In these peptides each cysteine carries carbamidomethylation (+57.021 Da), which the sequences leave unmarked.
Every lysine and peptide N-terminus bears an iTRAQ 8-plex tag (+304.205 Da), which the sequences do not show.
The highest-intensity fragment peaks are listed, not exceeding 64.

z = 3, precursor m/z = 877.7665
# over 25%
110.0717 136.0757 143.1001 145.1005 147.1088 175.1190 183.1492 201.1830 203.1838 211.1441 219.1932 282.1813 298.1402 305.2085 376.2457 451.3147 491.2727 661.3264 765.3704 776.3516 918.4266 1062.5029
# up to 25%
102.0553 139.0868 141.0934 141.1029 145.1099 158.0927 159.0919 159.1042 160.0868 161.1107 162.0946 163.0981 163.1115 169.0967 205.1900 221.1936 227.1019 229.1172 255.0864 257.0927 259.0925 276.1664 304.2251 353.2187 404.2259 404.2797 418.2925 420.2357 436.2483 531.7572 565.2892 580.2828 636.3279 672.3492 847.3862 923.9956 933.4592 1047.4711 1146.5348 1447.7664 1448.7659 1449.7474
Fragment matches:
175.1190  y1+ +R
276.1664  y2+ +T
404.2259  y3+ +Q
661.3264  y6+ +GAE
776.3516  y7+ +N(+0.98)
847.3862  y8+ +A
918.4266  y9+ +A
1047.4711  y10+ +E
1146.5348  y11+ +V
436.2483  b1+ +M
565.2892  b2+ +E
636.3279  b3+ +A
765.3704  b4+ +E
933.4592  b6+ +PA
1062.5029  b7+ +E
158.0927  y1-NH3+
282.1813  internal-PLA
298.1402  internal-AEP
353.2187  internal-PLAA
102.0553  imm. E
What it could be:
1) MEAEPAEPLAAAVEAAN(+0.98)GAEQTR [confident]
Intensity explained: 40%; Backbone bonds with an ion: 15 of 22; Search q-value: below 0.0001; Taxon: Homo sapiens; Order taken from the database: P5-A6, P8-A12, G18-E20

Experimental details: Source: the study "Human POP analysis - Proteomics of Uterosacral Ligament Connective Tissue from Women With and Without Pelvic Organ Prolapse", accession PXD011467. The sample was prepared from Homo sapiens. Sample details: material: uterosacral ligament connective tissue. For digestion, trypsin was used. The instrument in this experiment was Q Exactive.